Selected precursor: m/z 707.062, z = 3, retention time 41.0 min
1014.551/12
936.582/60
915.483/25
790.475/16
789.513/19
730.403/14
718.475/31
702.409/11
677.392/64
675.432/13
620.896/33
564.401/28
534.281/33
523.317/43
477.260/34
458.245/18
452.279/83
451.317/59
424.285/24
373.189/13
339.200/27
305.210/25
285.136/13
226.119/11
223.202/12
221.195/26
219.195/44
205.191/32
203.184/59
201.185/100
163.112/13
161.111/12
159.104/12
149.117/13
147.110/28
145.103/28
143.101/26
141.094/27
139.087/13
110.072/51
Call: [+304.2054]-GDGPVQGVIHFEQK[+304.2054]
Match probability: 0.90
Mods: an iTRAQ 8-plex tag on the N-terminus and an iTRAQ 8-plex tag on K14 | Elemental formula: C81[13C]14H151N25[15N]2O27 | Theoretical neutral mass: 2118.1683 Da | Intensity explained: 22% | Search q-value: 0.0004 | Observed mass: 2118.164 Da | Residues whose order the peaks leave open: G1-D2, P4-V5, Q6-G7, I9-Q13
What each peak is:
451.317	y1 +K[+304.2054]
477.260	b2 +[+304.2054]-GD
534.281	b3 +G
730.403	b5 +PV
915.483	b7 +QG
1014.551	b8 +V
702.409	a5
110.072	imm(H)
305.210	whole tag

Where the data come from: Derived from Rattus rattus. Recorded for this sample: material: INS-1E insulinoma cells; strain: INS-1E. Proteolysis was carried out with trypsin. Instrument and fragmentation method: LTQ Orbitrap Velos, HCD.